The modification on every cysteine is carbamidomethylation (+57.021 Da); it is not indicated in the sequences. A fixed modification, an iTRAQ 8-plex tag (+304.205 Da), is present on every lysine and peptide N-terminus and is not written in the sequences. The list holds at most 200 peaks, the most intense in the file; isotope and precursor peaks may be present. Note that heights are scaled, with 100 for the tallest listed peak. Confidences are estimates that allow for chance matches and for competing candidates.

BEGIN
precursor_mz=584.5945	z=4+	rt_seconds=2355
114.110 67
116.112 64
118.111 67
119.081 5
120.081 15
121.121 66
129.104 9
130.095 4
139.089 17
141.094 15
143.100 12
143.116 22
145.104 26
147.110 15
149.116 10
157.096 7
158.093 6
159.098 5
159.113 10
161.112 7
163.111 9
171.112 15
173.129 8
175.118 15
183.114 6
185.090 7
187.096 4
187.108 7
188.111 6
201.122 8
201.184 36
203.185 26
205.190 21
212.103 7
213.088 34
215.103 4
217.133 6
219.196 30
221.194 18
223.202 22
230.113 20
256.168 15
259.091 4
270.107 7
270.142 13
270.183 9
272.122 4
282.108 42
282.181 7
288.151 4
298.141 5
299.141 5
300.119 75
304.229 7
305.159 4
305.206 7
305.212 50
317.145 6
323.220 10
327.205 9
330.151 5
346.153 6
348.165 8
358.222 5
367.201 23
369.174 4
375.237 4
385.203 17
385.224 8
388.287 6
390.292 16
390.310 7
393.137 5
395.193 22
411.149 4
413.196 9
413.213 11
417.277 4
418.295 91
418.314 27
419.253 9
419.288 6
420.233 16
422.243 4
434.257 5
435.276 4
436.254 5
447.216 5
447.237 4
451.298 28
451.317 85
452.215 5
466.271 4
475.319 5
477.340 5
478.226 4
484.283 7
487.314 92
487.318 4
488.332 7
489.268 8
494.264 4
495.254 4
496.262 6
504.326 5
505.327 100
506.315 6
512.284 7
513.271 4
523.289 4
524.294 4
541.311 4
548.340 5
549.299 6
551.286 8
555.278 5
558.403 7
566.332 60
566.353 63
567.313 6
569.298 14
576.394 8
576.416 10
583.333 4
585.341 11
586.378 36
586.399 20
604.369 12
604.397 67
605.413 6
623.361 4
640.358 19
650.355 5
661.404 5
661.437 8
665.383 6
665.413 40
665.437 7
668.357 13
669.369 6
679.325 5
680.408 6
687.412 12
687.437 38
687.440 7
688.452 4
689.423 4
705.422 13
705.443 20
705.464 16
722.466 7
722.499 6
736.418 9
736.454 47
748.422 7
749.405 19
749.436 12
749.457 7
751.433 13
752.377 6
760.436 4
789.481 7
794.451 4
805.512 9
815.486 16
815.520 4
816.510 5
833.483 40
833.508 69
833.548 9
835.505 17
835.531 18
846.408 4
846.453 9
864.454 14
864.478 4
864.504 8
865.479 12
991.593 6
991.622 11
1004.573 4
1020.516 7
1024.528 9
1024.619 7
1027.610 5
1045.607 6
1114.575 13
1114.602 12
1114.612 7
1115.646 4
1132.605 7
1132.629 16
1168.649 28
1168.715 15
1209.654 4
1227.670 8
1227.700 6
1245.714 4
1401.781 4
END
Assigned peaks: 451.317: y1 +K, 566.353: y2 +D, 665.413: y3 +V, 736.454: y4 +A, 835.531: y5 +V, 991.622: y7 +GV, 418.295: b1 +I, 505.327: b2 +S, 604.397: b3 +V, 705.443: b4 +T, 833.508: b5 +Q, 1132.605: b8 +PDS, 1245.714: b9 +I, 1401.781: b11 +VG, 548.340: y2-H2O, 487.314: b2-H2O, 586.378: b3-H2O, 687.437: b4-H2O, 815.486: b5-H2O, 1114.602: b8-H2O, 1227.670: b9-H2O, 477.340: a2, 576.394: a3, 805.512: a5, 270.183: internal-IVG, 282.108: internal-PDS-H2O, 300.119: internal-PDS, 327.205: internal-GVVA, 305.212: intact tag, 114.110: tag reporter, 116.112: tag reporter, 118.111: tag reporter, 121.121: tag reporter
Interpretation: ISVTQPDSIVGVVAVDK
Confidence: 99%
Mods: only the fixed ones | Error: -5.6 ppm | Matched intensity: 44% | Backbone bonds with an ion: 14 of 16 | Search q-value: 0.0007 | Species: Felis catus | Precursor neutral mass: 2334.349 Da

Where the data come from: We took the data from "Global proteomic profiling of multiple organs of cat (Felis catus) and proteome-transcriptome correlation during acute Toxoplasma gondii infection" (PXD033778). The sample comes from Felis catus. Conditions of this sample: time: 7 days post-infection. Enzymatic digestion was performed using trypsin. Source instrument: TripleTOF 5600.